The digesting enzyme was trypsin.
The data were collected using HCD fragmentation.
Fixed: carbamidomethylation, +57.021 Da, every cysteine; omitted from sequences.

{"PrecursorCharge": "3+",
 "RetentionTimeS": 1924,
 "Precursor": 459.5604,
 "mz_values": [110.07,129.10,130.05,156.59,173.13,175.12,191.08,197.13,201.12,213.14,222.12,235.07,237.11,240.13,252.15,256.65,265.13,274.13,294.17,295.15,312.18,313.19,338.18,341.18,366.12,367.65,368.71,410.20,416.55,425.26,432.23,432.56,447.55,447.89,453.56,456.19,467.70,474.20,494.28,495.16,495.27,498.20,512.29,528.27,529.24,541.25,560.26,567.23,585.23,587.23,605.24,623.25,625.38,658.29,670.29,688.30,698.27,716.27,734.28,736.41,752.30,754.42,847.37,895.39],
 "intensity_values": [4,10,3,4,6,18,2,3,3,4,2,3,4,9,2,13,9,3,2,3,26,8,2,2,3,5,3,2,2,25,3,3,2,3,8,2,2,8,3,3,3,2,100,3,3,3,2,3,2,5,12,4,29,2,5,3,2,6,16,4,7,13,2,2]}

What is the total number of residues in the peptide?
Residues: 11.

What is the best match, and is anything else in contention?
#1 EKM(+15.99)SMEISIHR, secure

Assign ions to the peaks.
immonium H: 110.07
y2^2: 156.59
int(IS-CO): 173.13
y1: 175.12
int(IS): 201.12
y3^2: 213.14
int(M(+15.99)S): 235.07
b2-H2O: 240.13
y4^2: 256.65
y2-H2O: 294.17
y2-NH3: 295.15
y2: 312.18
y5^2: 313.19
int(SIH): 338.18
b3-CH4SO: 341.18
int(M(+15.99)SM): 366.12
b6-H2O^2: 367.65
y6-H2O^2: 368.71
y10^3: 416.55
y3: 425.26
prec-H2O^3: 453.56
b8-H2O^2: 467.70
b4-H2O: 474.20
y4-H2O: 494.28
int(M(+15.99)SME): 495.16
y4-NH3: 495.27
y4: 512.29
y9-CH4SO^2: 528.27
y9^2: 560.26
b5-H2O: 605.24
b5: 623.25
y5: 625.38
b6-CH4SO: 688.30
b6-H2O: 734.28
y6-H2O: 736.41
b6: 752.30
y6: 754.42
b7-H2O: 847.37